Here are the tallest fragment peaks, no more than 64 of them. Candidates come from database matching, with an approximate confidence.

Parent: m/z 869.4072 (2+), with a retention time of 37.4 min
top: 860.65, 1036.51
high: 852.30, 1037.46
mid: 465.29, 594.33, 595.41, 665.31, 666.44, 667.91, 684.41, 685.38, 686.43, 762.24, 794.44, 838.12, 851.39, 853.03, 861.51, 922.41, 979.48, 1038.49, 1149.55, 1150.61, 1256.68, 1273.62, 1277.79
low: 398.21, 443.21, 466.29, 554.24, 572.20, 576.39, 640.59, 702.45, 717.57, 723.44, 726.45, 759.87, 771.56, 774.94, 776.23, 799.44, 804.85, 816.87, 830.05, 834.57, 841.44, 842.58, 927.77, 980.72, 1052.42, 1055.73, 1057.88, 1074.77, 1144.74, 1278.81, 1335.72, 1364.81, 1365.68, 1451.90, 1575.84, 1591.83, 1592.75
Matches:
1. QSASSQLGGGAEAEGFNK (prob. 0.99)
Chemical formula: C71H112N22O29
Calculated monoisotopic mass: 1736.7966 Da
Neutral mass: 1736.800 Da
Residues whose order the peaks leave open: Q1-S2, G10-A11, G15-K18
Explained peaks: 860.65 -> prec-H2O 2+, 1036.51 -> y(11), 1037.46 -> y(11) 13C, 665.31 -> y(6), 465.29 -> y(4), 1149.55 -> y(12), 922.41 -> y(9), 794.44 -> y(7), 685.38 -> b(7)-NH3, 762.24 -> y(16) 2+, 1277.79 -> y(13), 1273.62 -> b(14), 1256.68 -> b(14)-NH3, 979.48 -> y(10), 666.44 -> y(6) 13C, 594.33 -> y(5), 684.41 -> b(7)-H2O, 702.45 -> b(7), 1278.81 -> y(13) 13C, 466.29 -> y(4) 13C, 576.39 -> y(5)-H2O, 572.20 -> b(6)-NH3, 443.21 -> b(5)-H2O, 726.45 -> y(15) 2+, 799.44 -> b(9)-NH3, 1364.81 -> y(14), 1365.68 -> y(14) 13C

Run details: Sample from Clostridioides difficile 050-P50-2011. Conditions of this sample: material: cells (cytoplasmic proteome); genotype: wild type; treatment: high iron; dose: 15 µM iron; time: exponential growth phase; medium: Clostridium difficile minimal medium (CDMM). enzyme=trypsin. Fragmentation was carried out by CID, with LTQ Orbitrap Elite as the instrument. MS2 resolution: low (0.5 m/z tolerance).